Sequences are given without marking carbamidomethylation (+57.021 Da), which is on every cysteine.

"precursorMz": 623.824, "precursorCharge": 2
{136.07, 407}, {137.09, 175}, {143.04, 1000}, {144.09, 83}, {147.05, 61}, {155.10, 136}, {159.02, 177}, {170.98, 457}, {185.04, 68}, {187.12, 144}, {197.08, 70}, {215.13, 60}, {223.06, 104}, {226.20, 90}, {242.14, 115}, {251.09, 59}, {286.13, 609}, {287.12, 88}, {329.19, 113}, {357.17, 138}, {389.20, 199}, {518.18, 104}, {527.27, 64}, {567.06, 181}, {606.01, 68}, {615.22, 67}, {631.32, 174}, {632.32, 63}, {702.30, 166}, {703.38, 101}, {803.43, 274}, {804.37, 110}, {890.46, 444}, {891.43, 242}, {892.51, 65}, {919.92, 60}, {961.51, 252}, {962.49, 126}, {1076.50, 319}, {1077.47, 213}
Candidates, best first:
  GLDASTALEYAK[Label:13C(6)15N(2)] [99%]
PTMs: a heavy SILAC label on K12
Elemental formula: C48[13C]6H87N11[15N]2O20
Calculated monoisotopic mass: 1245.6332 Da
Matched intensity: 77%
Bond coverage: 10 of 11
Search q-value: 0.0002
Protein's organism: Saccharomyces cerevisiae
Order not shown by the fragments: G1-L2
Peaks accounted for: 155.10 y1 +K[Label:13C(6)15N(2)], 226.20 y2 +A, 389.20 y3 +Y, 518.18 y4 +E, 631.32 y5 +L, 702.30 y6 +A, 803.43 y7 +T, 890.46 y8 +S, 961.51 y9 +A, 1076.50 y10 +D, 170.98 b2 +GL, 286.13 b3 +D, 357.17 b4 +A, 527.27 b6-H2O, 143.04 a2, 329.19 a4, 136.07 imm(Y), 632.32 y5+i, 804.37 y7+i, 891.43 y8+i, 962.49 y9+i, 1077.47 y10+i

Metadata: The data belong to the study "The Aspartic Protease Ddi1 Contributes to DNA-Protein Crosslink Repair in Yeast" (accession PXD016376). Organism: Saccharomyces cerevisiae. The sample: material: chromatin fraction. Peptides were generated by digestion with trypsin. Fragmentation: HCD; instrument: Orbitrap Fusion. Fragments were measured at unit resolution, so match them within 0.5 m/z.